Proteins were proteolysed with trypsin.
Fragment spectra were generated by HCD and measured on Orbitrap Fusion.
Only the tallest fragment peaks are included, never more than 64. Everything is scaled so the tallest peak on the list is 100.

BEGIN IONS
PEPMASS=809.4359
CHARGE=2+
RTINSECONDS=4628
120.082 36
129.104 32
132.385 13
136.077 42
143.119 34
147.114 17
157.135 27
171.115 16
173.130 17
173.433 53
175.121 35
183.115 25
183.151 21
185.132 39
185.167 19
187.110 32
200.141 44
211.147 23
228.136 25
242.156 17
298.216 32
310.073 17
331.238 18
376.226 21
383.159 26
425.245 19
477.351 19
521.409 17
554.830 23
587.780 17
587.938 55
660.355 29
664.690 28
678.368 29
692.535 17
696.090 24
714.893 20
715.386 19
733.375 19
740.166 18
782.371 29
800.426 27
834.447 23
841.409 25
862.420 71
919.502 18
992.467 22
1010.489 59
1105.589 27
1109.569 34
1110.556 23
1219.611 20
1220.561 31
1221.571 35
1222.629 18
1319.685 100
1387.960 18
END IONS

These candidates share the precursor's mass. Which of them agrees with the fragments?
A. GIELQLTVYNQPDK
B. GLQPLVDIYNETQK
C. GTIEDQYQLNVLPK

The answer is B. The b and y ions that match come to 2 for A, 9 for B and 1 for C.

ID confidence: secure, 99%
Annotated peaks: 129.10 (y1-H2O), 136.08 (Imm-Y), 143.12 (a2), 147.11 (y1), 171.12 (b2), 376.23 (y3), 425.25 (internal PLVD), 660.36 (y11++), 715.39 (y12-H2O++), 782.37 (y6), 800.43 (p-H2O++), 992.47 (y8-H2O), 1010.49 (y8), 1109.57 (y9), 1222.63 (y10), 1319.69 (y11)